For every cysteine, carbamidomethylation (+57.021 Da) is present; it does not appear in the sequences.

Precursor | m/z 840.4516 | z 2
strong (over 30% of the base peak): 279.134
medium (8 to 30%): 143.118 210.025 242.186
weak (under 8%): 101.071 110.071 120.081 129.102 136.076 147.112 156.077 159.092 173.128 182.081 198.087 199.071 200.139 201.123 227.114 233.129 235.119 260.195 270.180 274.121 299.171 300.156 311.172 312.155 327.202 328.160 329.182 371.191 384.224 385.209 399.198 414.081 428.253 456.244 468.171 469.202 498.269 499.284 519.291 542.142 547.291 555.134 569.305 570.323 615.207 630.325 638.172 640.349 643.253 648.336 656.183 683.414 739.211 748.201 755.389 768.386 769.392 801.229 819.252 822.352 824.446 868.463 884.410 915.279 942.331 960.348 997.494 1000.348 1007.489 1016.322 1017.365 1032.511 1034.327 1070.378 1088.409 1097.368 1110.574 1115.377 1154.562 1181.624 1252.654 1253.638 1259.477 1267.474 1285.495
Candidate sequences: {"AKEVAALIDEAAVATAH": "secure"}
PTMs: none | Error: -0.2 ppm | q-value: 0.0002 | Stretches of unproven order: A1-K2
Matched peaks: 156.077 y1, 769.392 y8, 997.494 y10, 547.291 b11-H2O²⁺, 110.071 imm(H), 1110.574 y11, 1181.624 y12, 329.182 b3, 884.410 y9, 399.198 y4, 200.139 b2, 1252.654 y13, 683.414 b7, 311.172 b3-H2O, 328.160 y3, 227.114 y2, 498.269 y5, 428.253 b4, 570.323 b6, 499.284 b5, 640.349 y7, 569.305 y6, 312.155 b3-NH3

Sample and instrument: The proteins were cleaved with trypsin. The software merged each recognised isotope cluster into one peak at charge 1.